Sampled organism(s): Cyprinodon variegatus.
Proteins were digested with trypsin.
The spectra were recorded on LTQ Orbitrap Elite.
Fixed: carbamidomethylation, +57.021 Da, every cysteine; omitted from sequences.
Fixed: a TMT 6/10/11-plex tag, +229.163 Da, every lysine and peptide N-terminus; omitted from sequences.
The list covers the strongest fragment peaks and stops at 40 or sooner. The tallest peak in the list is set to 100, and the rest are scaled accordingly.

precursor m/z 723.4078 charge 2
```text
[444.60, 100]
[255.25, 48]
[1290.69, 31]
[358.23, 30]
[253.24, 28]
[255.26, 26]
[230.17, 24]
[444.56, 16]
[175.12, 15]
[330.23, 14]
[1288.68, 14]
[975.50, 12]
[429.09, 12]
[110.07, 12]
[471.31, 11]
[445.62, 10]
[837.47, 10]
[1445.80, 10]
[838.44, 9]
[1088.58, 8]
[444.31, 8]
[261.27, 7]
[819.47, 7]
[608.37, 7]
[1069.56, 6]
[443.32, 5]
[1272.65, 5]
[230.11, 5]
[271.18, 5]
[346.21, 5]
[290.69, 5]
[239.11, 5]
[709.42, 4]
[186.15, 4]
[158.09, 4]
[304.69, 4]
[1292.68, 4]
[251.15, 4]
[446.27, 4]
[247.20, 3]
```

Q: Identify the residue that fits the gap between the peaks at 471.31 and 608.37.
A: The step is 137.06; histidine (H) has residue mass 137.06 and matches it.

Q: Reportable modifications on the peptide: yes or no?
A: No.

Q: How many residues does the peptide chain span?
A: Residues: 10.

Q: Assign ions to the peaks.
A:
- y1 +R, 175.12
- y4 +SAL, 446.27
- y7 +TQY, 838.44
- y8 +H, 975.50
- y9 +I, 1088.58
- b1 +Q, 358.23
- b2 +I, 471.31
- b3 +H, 608.37
- b4 +T, 709.42
- b5 +Q, 837.47
- y1-NH3, 158.09
- y2-NH3, 271.18
- b5-H2O, 819.47
- b7-H2O, 1069.56
- a1, 330.23
- a2, 443.32
- p, 1445.80
- imm H, 110.07
- cleaved tag, 230.17

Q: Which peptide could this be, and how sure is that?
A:
- QIHTQYSALR [99%]

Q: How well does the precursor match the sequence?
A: Calculated m/z 723.4068 implies an error of +1.4 ppm.

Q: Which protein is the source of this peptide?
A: 4-hydroxyphenylpyruvate dioxygenase (A0A3Q2E635), residues 217 to 226 (not unique: other genes encoding it, 2).